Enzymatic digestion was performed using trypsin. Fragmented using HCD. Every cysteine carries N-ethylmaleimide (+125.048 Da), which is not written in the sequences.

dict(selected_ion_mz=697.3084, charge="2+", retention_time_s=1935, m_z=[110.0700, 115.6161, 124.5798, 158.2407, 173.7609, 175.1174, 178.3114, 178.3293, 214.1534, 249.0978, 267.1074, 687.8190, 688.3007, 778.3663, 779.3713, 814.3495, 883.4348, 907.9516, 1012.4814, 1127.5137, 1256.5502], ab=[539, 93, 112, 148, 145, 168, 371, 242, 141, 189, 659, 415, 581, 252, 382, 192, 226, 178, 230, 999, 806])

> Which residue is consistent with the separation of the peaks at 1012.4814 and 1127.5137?
With a residue mass of 115.0269, aspartate (D) matches the gap of 115.0323.

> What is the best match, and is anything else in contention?
1. HEDENGFYQVR, probability 99%

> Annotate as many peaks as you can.
1127.5137  y9
1256.5502  y10
267.1074  b2
688.3007  p-H2O^2
110.0700  imm. H
1012.4814  y8
883.4348  y7
249.0978  b2-H2O
175.1174  y1

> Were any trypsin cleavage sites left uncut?
No site was missed.

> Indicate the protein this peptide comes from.
RHTO0S06e08130g1_1 (RHTO0S_06e08130g, A0A061AXL2, Rhodotorula toruloides), residues 1177 to 1187 (not unique: other genes encoding it, 2).

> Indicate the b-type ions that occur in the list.
b2.